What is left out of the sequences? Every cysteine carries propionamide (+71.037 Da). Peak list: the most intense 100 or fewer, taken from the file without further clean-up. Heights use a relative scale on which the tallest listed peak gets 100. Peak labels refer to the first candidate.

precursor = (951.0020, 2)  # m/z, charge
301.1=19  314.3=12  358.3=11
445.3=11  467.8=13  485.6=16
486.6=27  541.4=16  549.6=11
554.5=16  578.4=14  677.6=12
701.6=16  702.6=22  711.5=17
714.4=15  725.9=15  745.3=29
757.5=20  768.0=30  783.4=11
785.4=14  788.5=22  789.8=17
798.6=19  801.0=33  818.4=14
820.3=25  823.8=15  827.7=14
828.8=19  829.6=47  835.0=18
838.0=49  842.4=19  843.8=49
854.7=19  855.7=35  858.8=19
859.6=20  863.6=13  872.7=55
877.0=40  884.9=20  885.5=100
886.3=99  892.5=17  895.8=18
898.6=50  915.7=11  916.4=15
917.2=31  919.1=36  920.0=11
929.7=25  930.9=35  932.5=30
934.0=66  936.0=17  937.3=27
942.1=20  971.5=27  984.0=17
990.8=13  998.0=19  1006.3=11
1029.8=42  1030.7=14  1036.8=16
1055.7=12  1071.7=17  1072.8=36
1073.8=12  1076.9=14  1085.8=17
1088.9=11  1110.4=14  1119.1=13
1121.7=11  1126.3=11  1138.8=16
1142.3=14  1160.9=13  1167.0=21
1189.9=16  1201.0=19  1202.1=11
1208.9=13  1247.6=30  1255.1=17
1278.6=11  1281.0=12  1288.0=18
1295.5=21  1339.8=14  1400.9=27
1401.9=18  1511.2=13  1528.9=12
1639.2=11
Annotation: y5-H2O = 554.5, y6 = 701.6, b8 = 702.6, y7 = 829.6, b10 = 872.7, p-H2O²⁺ = 942.1, y9 = 1029.8, y9 13C = 1030.7, b12-NH3 = 1055.7, b12 = 1072.8, b12 13C = 1073.8, b15 = 1400.9, b15 13C = 1401.9, b16 = 1528.9
Hits:
1. SAAASNLSGLSLQEAQQIL - low, 55%

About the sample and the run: Sample: Homo sapiens. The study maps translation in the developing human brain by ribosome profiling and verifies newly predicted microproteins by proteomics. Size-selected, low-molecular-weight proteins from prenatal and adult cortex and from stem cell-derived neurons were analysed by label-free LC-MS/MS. Sample conditions: material: neurons. Proteolysis: trypsin. Peptides were fragmented with CID and the spectra were recorded on LTQ Orbitrap Velos. Expect fragment mass errors of up to 0.5 m/z.